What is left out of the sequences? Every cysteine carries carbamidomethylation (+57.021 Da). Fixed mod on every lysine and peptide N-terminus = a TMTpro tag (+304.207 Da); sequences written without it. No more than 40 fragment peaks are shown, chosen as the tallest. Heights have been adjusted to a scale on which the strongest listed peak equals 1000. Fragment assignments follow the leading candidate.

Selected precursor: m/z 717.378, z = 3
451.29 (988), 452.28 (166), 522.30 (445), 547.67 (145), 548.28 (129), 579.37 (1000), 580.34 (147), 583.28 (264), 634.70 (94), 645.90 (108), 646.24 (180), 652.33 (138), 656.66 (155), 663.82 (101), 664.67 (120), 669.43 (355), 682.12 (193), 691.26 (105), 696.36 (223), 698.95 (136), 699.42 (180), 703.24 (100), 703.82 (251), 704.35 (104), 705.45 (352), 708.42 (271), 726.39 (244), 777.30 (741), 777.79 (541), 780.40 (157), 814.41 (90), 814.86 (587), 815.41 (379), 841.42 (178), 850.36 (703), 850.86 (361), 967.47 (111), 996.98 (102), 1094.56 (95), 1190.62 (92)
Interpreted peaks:
m/z 451.29: y1 +K
m/z 522.30: y2 +A
m/z 579.37: y3 +G
m/z 726.39: y4 +F
m/z 652.33: b3 +M[Oxidation]TV
m/z 780.40: b4 +Q
m/z 1094.56: b7 +WGA
m/z 547.67: b7++
m/z 583.28: b8++ +A
m/z 669.43: b10++ +DG
m/z 814.86: b13++ +SFG
m/z 850.86: b14++ +A
m/z 708.42: y4-H2O
m/z 967.47: y7-H2O
m/z 703.82: b11-H2O++
m/z 777.30: b12-H2O++
m/z 580.34: y3 13C
Top hit: M[Oxidation]TVQWGAADGSFGAK (0.99)
Molecular formula: C83[13C]14H150N20[15N]4O28S

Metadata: The material is from Streptomyces formicae. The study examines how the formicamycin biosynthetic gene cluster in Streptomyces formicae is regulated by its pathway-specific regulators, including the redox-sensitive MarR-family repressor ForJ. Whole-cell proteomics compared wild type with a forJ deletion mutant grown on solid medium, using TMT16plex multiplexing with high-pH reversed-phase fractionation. Sample details: material: whole-cell biomass; medium: SFM agar; time: 5 days growth. enzyme=trypsin. The instrument was Orbitrap Eclipse, and the fragmentation method was CID. MS2 resolution: low (0.5 m/z tolerance).